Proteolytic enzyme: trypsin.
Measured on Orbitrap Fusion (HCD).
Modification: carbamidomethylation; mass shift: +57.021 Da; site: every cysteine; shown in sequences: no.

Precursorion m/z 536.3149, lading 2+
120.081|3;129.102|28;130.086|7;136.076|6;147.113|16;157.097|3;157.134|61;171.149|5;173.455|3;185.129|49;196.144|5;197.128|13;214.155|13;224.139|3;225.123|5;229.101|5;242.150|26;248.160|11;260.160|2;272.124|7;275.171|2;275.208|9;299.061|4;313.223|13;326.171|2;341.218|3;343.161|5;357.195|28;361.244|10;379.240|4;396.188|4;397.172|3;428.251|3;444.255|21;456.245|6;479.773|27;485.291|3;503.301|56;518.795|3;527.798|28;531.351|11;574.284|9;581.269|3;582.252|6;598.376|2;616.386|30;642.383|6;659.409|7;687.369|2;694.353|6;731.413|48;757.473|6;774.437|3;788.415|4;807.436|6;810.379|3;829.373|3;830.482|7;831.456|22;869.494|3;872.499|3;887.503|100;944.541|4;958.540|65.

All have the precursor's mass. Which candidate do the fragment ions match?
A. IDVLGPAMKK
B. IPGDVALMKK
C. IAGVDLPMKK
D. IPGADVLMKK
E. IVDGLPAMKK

C, i.e. IAGVDLPMKK. Match counts for b and y ions: 4 for A, 4 for B, 14 for C, 4 for D and 4 for E.

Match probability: 0.99
Fragment matches: 129.102 is y1-H2O; 130.086 is y1-NH3; 147.113 is y1; 157.097 is int(GV); 157.134 is a2; 185.129 is b2; 214.155 is a3; 224.139 is b3-H2O; 229.101 is int(PM); 242.150 is b3; 272.124 is int(GVD); 275.208 is y2; 313.223 is a4; 326.171 is int(DLP); 341.218 is b4; 343.161 is int(AGVD); 357.195 is int(PMK); 428.251 is a5; 444.255 is y8++; 456.245 is b5; 479.773 is y9++; 485.291 is y4-H2O; 503.301 is y4; 527.798 is precursor-NH3++; 616.386 is y5; 731.413 is y6; 830.482 is y7; 869.494 is y8-H2O; 887.503 is y8; 958.540 is y9
Another precursor seems to contribute: QLGDQGILTK (2+, m/z 536.80): 248.160 is y2; 361.244 is y3; 531.351 is y5; 659.409 is y6; 774.437 is y7; 831.456 is y8; 944.541 is y9